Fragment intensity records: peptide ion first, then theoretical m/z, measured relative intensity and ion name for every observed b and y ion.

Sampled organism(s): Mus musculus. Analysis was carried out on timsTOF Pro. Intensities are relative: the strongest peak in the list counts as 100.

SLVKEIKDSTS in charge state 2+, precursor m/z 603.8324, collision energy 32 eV
428.2867	57	b4
557.3293	36	b5
650.3356	33	y6
670.4134	100	b6
779.3781	18	y7
907.4731	33	y8
1006.5415	20	y9

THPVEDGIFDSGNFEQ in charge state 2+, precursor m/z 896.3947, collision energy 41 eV
537.2303	31	y4
679.3046	75	b6
681.2839	100	y6
736.3260	69	b7
796.3108	12	y7
849.4101	54	b8
943.3792	53	y8
996.4785	58	b9

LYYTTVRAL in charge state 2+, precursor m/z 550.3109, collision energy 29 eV
458.3085	100	y4
559.3562	92	y5
660.4039	14	y6
823.4672	88	y7
968.5200	74	b8
986.5306	28	y8

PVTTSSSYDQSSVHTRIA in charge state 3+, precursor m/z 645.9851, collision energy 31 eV
348.7112	43	y6++
359.2401	63	y3
460.2878	50	y4
486.2558	55	b5
573.2878	40	b6
597.3467	14	y5
638.8177	47	y11++
660.3199	100	b7
682.3337	98	y12++
696.4152	30	y6
725.8497	48	y13++
769.3657	57	y14++
819.8895	37	y15++
870.4134	19	y16++
870.4792	35	y8
919.9476	53	y17++
938.4102	52	b9
998.5378	36	y9

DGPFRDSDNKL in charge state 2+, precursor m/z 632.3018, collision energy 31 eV
374.2398	74	y3
573.2780	84	b5
576.2988	69	y5
688.3049	58	b6
691.3257	72	y6
775.3369	13	b7
890.3639	100	b8
1004.4068	10	b9

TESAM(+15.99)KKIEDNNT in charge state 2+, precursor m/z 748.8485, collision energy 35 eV
318.1296	85	b3
348.1514	100	y3
389.1667	31	b4
463.1783	33	y4
592.2209	29	y5
664.2971	38	b6
705.3050	58	y6
792.3920	8	b7
833.4000	48	y7
905.4761	39	b8
961.4949	29	y8
1034.5187	42	b9

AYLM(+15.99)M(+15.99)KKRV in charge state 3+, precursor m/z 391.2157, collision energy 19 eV
402.2823	10	y3
412.7277	34	y6++
469.2697	100	y7++
530.3773	8	y4
550.8014	44	y8++
677.4127	21	y5
824.4481	13	y6

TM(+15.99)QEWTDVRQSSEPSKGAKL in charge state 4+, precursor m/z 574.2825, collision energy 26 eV
350.7213	71	y7++
377.1489	77	b3
388.2554	23	y4
502.2746	28	y10++
506.1915	61	b4
516.3504	75	y5
582.2611	95	b9++
603.3824	60	y6
689.8065	83	b11++
693.8886	37	y13++
700.4352	68	y7
733.3224	100	b12++
751.4021	49	y14++
793.3185	60	b6
797.8438	84	b13++
801.9259	86	y15++
894.9656	61	y16++
908.3455	8	b7
916.5098	67	y9
959.4869	61	y17++

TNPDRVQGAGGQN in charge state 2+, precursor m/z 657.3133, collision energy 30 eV
318.1408	32	y3
375.1623	44	y4
428.1776	17	b4
446.1994	17	y5
503.2209	94	y6
584.2787	54	b5
631.2794	61	y7
683.3471	51	b6
730.3478	19	y8
811.4057	79	b7
868.4272	39	b8
886.4490	27	y9
939.4643	100	b9
996.4857	36	b10
1001.4759	23	y10
1053.5072	37	b11
1098.5287	78	y11

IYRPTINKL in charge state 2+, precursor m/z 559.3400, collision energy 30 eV
374.2398	42	y3
433.2558	6	b3
487.3239	39	y4
631.3562	36	b5
685.4243	39	y6
744.4403	100	b6
841.5254	32	y7
858.4832	44	b7
986.5782	40	b8
1004.5887	28	y8

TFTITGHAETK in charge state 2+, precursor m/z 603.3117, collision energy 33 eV
350.1711	87	b3
448.2402	100	y4
585.2991	55	y5
642.3206	32	y6
743.3682	69	y7
856.4523	48	y8
957.5000	75	y9
958.4629	14	b9
1059.5105	68	b10

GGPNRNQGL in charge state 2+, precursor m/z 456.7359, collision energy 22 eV
317.1819	15	y3
326.1459	5	b4
431.2249	14	y4
482.2470	17	b5
587.3260	28	y5
596.2899	58	b6
701.3689	42	y6
724.3485	100	b7
781.3700	34	b8
798.4217	23	y7
855.4431	5	y8